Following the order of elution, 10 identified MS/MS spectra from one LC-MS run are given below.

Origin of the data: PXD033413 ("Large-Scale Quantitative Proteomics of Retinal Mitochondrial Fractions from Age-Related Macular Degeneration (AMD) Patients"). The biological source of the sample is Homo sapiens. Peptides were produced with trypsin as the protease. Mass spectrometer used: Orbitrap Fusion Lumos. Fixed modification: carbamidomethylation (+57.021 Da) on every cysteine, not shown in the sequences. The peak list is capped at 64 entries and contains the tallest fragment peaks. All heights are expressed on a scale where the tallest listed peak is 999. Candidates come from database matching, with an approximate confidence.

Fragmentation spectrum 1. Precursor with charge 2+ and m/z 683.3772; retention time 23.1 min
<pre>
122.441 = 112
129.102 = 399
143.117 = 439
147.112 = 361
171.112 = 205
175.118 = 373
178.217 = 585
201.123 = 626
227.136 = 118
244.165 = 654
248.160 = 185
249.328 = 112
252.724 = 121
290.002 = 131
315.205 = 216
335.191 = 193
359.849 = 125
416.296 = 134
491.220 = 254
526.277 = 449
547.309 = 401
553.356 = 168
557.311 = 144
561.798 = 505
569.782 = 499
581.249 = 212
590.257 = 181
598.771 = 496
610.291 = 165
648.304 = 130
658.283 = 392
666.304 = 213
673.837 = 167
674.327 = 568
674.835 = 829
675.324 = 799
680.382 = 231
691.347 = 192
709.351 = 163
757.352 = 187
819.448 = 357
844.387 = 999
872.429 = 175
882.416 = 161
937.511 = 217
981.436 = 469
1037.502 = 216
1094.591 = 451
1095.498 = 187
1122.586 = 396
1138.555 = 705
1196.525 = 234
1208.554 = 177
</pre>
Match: RGPHVPVGHNAPK
Match probability: 90%
Modifications: none
Monoisotopic mass: 1364.7426 Da
Mass error: -2.0 ppm
Source protein: Protein C1orf43 (C1orf43, Q9BWL3)
Residues: 44-56
Neutral mass: 1364.740 Da
Assigned peaks: 129.102 (y1-H2O) | 147.112 (y1) | 227.136 (y2-NH3) | 244.165 (y2) | 315.205 (y3) | 526.277 (b10++) | 547.309 (b5) | 561.798 (b11++) | 819.448 (y8) | 937.511 (b9) | 1094.591 (a11) | 1122.586 (b11)
Apparently also in the isolation window: AVTNHSVYCSTK (2+), giving 171.112 (b2) | 248.160 (y2) | 335.191 (y3) | 610.291 (b6) | 658.283 (y5) | 757.352 (y6) | 844.387 (y7) | 872.429 (b8)

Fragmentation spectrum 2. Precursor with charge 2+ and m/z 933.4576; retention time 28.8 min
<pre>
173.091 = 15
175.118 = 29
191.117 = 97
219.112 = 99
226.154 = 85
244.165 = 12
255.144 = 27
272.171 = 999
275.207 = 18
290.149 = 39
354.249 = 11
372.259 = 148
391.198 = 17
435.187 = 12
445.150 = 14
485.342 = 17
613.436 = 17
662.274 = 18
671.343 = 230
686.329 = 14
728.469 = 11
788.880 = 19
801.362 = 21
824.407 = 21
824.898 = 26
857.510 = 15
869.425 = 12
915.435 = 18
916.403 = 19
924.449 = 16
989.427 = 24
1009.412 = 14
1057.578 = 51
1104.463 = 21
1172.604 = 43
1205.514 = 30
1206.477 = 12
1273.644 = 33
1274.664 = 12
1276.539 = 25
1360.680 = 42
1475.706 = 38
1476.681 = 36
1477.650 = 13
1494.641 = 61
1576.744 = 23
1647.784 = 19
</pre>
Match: AFATDSTDAEEDKIPKK
Match probability: 99%
Modifications: none
Monoisotopic mass: 1864.9054 Da
Mass error: -2.6 ppm
Source protein: S-arrestin (SAG, P10523)
Residues: 155-171
Neutral mass: 1864.901 Da
Assigned peaks: 191.117 (a2) | 219.112 (b2) | 275.207 (y2) | 290.149 (b3) | 354.249 (y3-H2O) | 372.259 (y3) | 391.198 (b4) | 435.187 (internal FATD) | 485.342 (y4) | 613.436 (y5) | 728.469 (y6) | 788.880 (y14++) | 824.407 (y15++) | 857.510 (y7) | 924.449 (precursor-H2O++) | 1009.412 (b10) | 1057.578 (y9) | 1172.604 (y10) | 1273.644 (y11) | 1360.680 (y12) | 1475.706 (y13) | 1477.650 (b14-NH3) | 1494.641 (b14) | 1576.744 (y14) | 1647.784 (y15)

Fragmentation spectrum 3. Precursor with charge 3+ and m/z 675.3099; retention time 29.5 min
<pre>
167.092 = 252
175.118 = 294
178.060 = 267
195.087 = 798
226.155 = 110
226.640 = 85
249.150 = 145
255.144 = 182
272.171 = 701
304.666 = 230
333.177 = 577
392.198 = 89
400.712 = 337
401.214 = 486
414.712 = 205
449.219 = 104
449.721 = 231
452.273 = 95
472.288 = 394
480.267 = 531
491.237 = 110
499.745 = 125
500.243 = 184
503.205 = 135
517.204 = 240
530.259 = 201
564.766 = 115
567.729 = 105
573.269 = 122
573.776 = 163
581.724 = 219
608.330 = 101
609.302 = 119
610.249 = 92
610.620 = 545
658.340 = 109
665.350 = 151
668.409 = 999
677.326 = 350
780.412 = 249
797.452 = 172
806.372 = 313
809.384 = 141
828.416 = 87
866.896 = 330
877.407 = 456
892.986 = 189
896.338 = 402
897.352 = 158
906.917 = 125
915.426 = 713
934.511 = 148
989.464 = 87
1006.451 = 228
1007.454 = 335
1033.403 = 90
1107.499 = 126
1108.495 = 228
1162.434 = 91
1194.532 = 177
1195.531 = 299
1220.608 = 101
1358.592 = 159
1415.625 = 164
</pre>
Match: GHPPGQDDGGGDHEPVPSLR
Match probability: 90%
Modifications: none
Monoisotopic mass: 2022.9144 Da
Mass error: -3.2 ppm
Source protein: Protein FAM8A1 (FAM8A1, Q9UBU6)
Residues: 10-29
Neutral mass: 2022.908 Da
Assigned peaks: 167.092 (a2) | 175.118 (y1) | 195.087 (b2) | 472.288 (y4) | 573.776 (y11-NH3++) | 610.249 (internal PPGQDD) | 610.620 (y18+++) | 668.409 (y6) | 797.452 (y7) | 866.896 (y17++) | 906.917 (y18-NH3++) | 915.426 (y18++) | 934.511 (y8) | 1220.608 (y12)
Apparently also in the isolation window: RVSHQGYSTEAEFEEPR (3+), giving 272.171 (y2) | 401.214 (y3) | 480.267 (b4) | 530.259 (y4) | 608.330 (b5) | 665.350 (b6) | 677.326 (y5) | 806.372 (y6) | 828.416 (b7) | 877.407 (y7) | 1006.451 (y8) | 1107.499 (y9) | 1194.532 (y10)

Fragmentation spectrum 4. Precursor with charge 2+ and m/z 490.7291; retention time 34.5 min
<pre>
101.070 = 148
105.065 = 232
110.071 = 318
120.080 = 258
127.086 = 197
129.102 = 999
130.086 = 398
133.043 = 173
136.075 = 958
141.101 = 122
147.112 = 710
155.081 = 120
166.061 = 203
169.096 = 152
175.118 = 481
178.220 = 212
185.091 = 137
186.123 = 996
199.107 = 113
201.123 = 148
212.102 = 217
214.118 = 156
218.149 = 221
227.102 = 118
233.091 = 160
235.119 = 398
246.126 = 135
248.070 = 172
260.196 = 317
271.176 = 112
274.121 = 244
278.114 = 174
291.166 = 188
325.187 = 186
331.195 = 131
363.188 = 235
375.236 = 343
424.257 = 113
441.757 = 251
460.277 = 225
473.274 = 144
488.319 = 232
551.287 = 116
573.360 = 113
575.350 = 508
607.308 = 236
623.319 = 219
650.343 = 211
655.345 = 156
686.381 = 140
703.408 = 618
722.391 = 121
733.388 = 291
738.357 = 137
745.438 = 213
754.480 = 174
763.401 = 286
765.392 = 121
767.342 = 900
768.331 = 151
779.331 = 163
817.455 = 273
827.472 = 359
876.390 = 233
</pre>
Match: SCCLAEIK
Match probability: 90%
Modifications: only the fixed ones
Monoisotopic mass: 979.4467 Da
Mass error: -3.1 ppm
Source protein: Guanine nucleotide exchange factor VAV3 (VAV3, Q9UKW4)
Residues: 194-201
Neutral mass: 979.444 Da
Assigned peaks: 129.102 (y1-H2O) | 130.086 (y1-NH3) | 133.043 (immonium C(cam)) | 147.112 (y1) | 248.070 (b2) | 260.196 (y2) | 460.277 (y4) | 573.360 (y5) | 733.388 (y6) | 876.390 (y7-NH3)

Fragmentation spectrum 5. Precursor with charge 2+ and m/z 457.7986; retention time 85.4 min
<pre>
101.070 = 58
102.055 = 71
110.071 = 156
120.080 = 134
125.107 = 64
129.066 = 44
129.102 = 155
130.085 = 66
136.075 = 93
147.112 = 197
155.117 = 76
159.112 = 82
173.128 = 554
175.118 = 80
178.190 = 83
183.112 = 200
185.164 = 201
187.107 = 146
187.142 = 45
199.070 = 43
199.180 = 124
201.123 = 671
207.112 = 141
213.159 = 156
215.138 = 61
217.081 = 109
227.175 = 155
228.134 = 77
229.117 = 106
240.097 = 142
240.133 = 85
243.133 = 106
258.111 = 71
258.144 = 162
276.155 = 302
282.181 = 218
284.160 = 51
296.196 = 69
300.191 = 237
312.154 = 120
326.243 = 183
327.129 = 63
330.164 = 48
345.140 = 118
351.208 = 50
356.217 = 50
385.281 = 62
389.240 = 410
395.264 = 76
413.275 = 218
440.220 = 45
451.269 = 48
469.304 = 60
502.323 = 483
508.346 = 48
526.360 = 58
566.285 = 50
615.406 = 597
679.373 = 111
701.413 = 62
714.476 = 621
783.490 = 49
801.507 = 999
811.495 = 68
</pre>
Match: LSVLLLEK
Match probability: 99%
Modifications: none
Monoisotopic mass: 913.5848 Da
Mass error: -2.4 ppm
Source protein: Triokinase/FMN cyclase (TKFC, Q3LXA3)
Residues: 435-442
Neutral mass: 913.583 Da
Assigned peaks: 102.055 (immonium E) | 129.102 (y1-H2O) | 130.085 (y1-NH3) | 147.112 (y1) | 159.112 (internal SV-CO) | 173.128 (a2) | 183.112 (b2-H2O) | 185.164 (internal VL-CO) | 187.107 (internal SV) | 199.180 (internal LL-CO) | 201.123 (b2) | 213.159 (internal VL) | 215.138 (internal LE-CO) | 227.175 (internal LL) | 243.133 (internal LE) | 258.144 (y2-H2O) | 276.155 (y2) | 282.181 (b3-H2O) | 300.191 (b3) | 326.243 (internal VLL) | 356.217 (internal LLE) | 385.281 (a4) | 389.240 (y3) | 395.264 (b4-H2O) | 413.275 (b4) | 469.304 (internal LLLE) | 502.323 (y4) | 508.346 (b5-H2O) | 526.360 (b5) | 615.406 (y5) | 714.476 (y6) | 783.490 (y7-H2O) | 801.507 (y7)

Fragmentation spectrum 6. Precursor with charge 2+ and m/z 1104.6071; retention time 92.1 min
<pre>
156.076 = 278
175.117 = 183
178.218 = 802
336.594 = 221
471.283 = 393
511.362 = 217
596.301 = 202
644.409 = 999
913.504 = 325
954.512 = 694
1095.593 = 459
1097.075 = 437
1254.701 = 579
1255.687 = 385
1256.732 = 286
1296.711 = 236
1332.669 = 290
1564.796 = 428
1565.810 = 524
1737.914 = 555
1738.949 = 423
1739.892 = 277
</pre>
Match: KWRPIASDEIVPGDIVSIGR
Match probability: 90%
Modifications: none
Monoisotopic mass: 2207.2063 Da
Mass error: -3.0 ppm
Source protein: Endoplasmic reticulum transmembrane helix translocase (ATP13A1, Q9HD20)
Residues: 308-327
Neutral mass: 2207.200 Da
Assigned peaks: 175.117 (y1) | 471.283 (b3) | 644.409 (y6) | 913.504 (y9) | 954.512 (b8) | 1095.593 (precursor-H2O++) | 1254.701 (y12) | 1564.796 (b14) | 1565.810 (b14 isotope) | 1737.914 (y17)

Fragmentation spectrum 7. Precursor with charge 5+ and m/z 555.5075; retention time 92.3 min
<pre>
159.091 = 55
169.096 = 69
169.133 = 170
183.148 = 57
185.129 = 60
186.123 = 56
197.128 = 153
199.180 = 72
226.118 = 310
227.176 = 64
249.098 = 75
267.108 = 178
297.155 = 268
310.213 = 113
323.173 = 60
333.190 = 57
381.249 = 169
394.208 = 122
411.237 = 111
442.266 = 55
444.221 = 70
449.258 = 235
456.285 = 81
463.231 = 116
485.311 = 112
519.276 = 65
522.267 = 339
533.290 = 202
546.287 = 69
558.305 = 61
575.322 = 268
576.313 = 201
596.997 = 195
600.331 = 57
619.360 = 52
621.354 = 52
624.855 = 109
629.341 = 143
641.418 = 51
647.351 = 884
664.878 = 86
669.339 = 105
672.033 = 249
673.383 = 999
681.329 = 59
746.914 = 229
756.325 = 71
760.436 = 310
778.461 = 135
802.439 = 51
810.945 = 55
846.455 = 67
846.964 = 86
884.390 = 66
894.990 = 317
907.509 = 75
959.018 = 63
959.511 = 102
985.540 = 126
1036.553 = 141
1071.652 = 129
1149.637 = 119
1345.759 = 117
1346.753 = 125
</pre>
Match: EHPVLALPGAPAQFPVLEEHRPLQK
Match probability: 99%
Modifications: none
Monoisotopic mass: 2772.5075 Da
Mass error: -2.3 ppm
Source protein: GDP-fucose protein O-fucosyltransferase 1 (POFUT1, Q9H488)
Residues: 186-210
Neutral mass: 2772.501 Da
Assigned peaks: 169.096 (internal AP) | 169.133 (internal PV-CO) | 185.129 (internal LA) | 197.128 (internal PV) | 226.118 (internal PGA) | 249.098 (b2-H2O) | 267.108 (b2) | 297.155 (internal PAQ) | 310.213 (internal PVL) | 323.173 (internal PGAP) | 381.249 (internal PVLA) | 394.208 (internal PGAPA) | 444.221 (internal PAQF) | 449.258 (y11+++) | 463.231 (b4) | 485.311 (y4) | 522.267 (internal PGAPAQ) | 558.305 (b5-H2O) | 575.322 (y9++) | 576.313 (b5) | 596.997 (y15+++) | 624.855 (y10++) | 629.341 (b6-H2O) | 647.351 (b6) | 672.033 (y18+++) | 673.383 (y11++) | 746.914 (y12++) | 760.436 (b7) | 778.461 (y6) | 802.439 (y13-NH3++) | 810.945 (y13++) | 894.990 (y15++) | 907.509 (y7) | 959.018 (y17++) | 985.540 (b10) | 1036.553 (y8) | 1149.637 (y9) | 1345.759 (y11) | 1346.753 (y11 isotope)

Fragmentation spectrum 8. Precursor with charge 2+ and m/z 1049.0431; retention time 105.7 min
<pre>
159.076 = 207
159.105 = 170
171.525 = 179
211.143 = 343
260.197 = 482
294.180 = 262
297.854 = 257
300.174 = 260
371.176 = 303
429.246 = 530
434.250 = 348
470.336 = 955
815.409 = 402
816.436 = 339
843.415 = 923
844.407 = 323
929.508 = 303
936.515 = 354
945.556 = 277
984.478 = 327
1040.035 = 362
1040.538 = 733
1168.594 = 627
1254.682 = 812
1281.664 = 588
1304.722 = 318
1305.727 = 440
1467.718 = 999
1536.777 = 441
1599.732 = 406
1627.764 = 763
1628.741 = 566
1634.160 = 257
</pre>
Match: GNRLECLPVELGECPLLK
Match probability: 90%
Modifications: only the fixed ones
Monoisotopic mass: 2096.0758 Da
Mass error: -2.0 ppm
Source protein: Volume-regulated anion channel subunit LRRC8A (LRRC8A, Q8IWT6)
Residues: 763-780
Neutral mass: 2096.072 Da
Assigned peaks: 211.143 (internal LP) | 260.197 (y2) | 300.174 (a3) | 371.176 (internal CLP) | 470.336 (y4) | 816.436 (y7) | 843.415 (b7) | 929.508 (y8) | 1040.035 (precursor-H2O++) | 1040.538 (precursor-NH3++) | 1168.594 (b10) | 1254.682 (y11) | 1281.664 (b11) | 1467.718 (b13) | 1627.764 (b14)

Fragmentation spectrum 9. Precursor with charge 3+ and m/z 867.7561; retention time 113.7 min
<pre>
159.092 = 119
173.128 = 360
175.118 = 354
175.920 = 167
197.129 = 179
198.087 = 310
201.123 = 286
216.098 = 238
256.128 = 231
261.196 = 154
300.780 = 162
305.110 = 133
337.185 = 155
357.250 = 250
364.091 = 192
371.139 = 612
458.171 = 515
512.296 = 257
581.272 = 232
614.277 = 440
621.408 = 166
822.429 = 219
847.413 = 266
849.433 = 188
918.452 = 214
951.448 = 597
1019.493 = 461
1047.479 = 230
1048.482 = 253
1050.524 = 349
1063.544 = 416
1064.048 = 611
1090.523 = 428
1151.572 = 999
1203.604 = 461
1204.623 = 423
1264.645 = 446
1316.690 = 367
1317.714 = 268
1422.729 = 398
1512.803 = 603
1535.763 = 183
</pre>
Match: [Acetyl]-MNTSPGTVGSDPVILATAGYDHTVR
Match probability: 90%
Modifications: acetylation on the N-terminus
Monoisotopic mass: 2600.2541 Da
Mass error: -2.9 ppm
Source protein: Target of rapamycin complex subunit LST8 (MLST8, Q9BVC4)
Residues: 1-25
Neutral mass: 2600.246 Da
Assigned peaks: 175.118 (y1) | 256.128 (internal PGT) | 371.139 (b3-H2O) | 458.171 (b4-H2O) | 512.296 (y4) | 847.413 (y7) | 849.433 (y16-NH3++) | 918.452 (y8) | 1019.493 (y9) | 1063.544 (y21++) | 1064.048 (y21++ isotope) | 1090.523 (y10) | 1203.604 (y11) | 1316.690 (y12) | 1512.803 (y14)
Apparently also in the isolation window: SILGTLTVEQIYQDR (2+), giving 201.123 (b2) | 951.448 (y7) | 1050.524 (y8) | 1151.572 (y9) | 1264.645 (y10)

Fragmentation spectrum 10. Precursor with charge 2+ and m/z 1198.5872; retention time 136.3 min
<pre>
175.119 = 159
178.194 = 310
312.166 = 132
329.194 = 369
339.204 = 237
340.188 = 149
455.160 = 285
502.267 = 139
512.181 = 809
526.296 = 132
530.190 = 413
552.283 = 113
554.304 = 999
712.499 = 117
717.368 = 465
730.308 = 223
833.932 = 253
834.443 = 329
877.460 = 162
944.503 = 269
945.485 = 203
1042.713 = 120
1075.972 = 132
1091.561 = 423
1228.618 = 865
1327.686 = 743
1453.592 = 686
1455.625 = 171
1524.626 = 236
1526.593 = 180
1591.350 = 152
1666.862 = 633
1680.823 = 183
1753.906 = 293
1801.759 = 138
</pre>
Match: [Gln->pyro-Glu]-QMETGLSPEIVHFNLYPQPGR
Match probability: 99%
Modifications: cyclisation to pyroglutamate on the N-terminus
Monoisotopic mass: 2395.1631 Da
Mass error: -1.3 ppm
Source protein: Endoplasmic reticulum mannosyl-oligosaccharide 1,2-alpha-mannosidase (MAN1B1, Q9UKM7)
Residues: 562-582
Neutral mass: 2395.160 Da
Assigned peaks: 175.119 (y1) | 312.166 (y3-NH3) | 329.194 (y3) | 340.188 (internal PEI) | 455.160 (b4-H2O) | 502.267 (internal LYPQ) | 512.181 (b5-H2O) | 530.190 (b5) | 554.304 (y5) | 717.368 (y6) | 730.308 (b7) | 833.932 (y14++) | 877.460 (y15++) | 944.503 (y8) | 1091.561 (y9) | 1228.618 (y10) | 1327.686 (y11) | 1666.862 (y14) | 1753.906 (y15)